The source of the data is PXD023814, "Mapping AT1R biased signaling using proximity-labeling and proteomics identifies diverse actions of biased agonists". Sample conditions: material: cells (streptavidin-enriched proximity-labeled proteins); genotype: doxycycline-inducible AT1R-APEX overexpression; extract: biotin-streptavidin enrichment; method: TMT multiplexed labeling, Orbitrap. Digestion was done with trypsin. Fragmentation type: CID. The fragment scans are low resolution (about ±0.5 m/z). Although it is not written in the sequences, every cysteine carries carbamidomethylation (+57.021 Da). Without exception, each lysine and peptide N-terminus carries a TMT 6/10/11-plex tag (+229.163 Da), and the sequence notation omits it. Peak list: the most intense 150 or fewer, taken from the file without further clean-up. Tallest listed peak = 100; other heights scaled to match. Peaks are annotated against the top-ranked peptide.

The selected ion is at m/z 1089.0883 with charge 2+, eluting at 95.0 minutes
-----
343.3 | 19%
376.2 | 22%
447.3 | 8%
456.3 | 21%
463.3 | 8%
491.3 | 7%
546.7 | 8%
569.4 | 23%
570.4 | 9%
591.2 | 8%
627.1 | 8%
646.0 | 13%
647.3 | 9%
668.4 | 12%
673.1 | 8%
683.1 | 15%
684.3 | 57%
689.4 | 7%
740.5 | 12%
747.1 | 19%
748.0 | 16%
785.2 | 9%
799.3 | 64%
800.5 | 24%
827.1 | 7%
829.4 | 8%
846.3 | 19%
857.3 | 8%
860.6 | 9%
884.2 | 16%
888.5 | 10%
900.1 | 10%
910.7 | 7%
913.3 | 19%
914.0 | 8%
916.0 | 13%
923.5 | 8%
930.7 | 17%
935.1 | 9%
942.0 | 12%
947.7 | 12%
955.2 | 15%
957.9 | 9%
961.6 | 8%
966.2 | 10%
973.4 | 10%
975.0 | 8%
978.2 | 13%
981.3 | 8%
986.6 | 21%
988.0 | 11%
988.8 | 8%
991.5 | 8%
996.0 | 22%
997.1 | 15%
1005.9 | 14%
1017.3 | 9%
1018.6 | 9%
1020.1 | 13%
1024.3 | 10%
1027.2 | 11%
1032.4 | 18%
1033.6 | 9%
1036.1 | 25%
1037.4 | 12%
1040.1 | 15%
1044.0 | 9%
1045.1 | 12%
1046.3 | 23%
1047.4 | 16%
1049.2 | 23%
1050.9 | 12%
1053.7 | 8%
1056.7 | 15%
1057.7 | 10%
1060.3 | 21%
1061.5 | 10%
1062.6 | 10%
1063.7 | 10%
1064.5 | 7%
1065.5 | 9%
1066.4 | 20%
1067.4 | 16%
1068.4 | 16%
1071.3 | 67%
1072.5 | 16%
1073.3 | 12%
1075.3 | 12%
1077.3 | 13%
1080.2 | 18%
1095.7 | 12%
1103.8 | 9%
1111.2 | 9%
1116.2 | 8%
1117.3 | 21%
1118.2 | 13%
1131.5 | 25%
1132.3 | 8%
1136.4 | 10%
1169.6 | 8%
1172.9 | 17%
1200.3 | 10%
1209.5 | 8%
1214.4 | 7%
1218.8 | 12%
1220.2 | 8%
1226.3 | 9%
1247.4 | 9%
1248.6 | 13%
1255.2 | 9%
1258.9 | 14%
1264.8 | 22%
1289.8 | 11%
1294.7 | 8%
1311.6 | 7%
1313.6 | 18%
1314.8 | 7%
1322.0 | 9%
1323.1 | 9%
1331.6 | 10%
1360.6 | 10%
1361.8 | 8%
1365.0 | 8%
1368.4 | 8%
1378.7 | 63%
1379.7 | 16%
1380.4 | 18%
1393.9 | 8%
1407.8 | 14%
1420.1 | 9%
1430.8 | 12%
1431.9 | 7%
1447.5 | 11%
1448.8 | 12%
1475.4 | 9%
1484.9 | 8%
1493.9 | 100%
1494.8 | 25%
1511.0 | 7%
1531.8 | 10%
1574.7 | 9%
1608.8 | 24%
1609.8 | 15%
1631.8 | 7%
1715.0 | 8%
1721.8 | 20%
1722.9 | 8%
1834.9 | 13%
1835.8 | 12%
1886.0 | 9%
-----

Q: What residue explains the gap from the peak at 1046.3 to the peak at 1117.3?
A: The gap equals 71.0 and corresponds to alanine (A), which has a residue mass of 71.0.

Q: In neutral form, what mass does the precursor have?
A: Mass (neutral) 2176.162 Da, computed as (m/z − 1.00728) × 2.

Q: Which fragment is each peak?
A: y7+ 747.1 | y8+ +V 846.3 | y10+ +SI 1046.3 | y11+ +A 1117.3 | y13+ +NF 1378.7 | y14+ +D 1493.9 | y15+ +D 1608.8 | y16+ +L 1721.8 | y17+ +L 1834.9 | b1+ +I 343.3 | b2+ +L 456.3 | b3+ +L 569.4 | b4+ +D 684.3 | b5+ +D 799.3 | b6+ +N 913.3 | b7+ +F 1060.3 | b8+ +A 1131.5 | b9+ +S 1218.8 | b10+ +I 1331.6 | b11+ +V 1430.8 | b12+ +T 1531.8 | y8-NH3+ 829.4 | b10-H2O+ 1313.6 | p-H2O++ 1080.2 | b3+ iso1 570.4 | b5+ iso1 800.5 | y10+ iso1 1047.4 | y11+ iso1 1118.2 | b8+ iso1 1132.3 | y13+ iso1 1379.7 | b11+ iso1 1431.9 | y14+ iso1 1494.8 | y15+ iso1 1609.8 | y16+ iso1 1722.9 | y17+ iso1 1835.8

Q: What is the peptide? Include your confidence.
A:
  ILLDDNFASIVTGVEEGR [confident, 99%]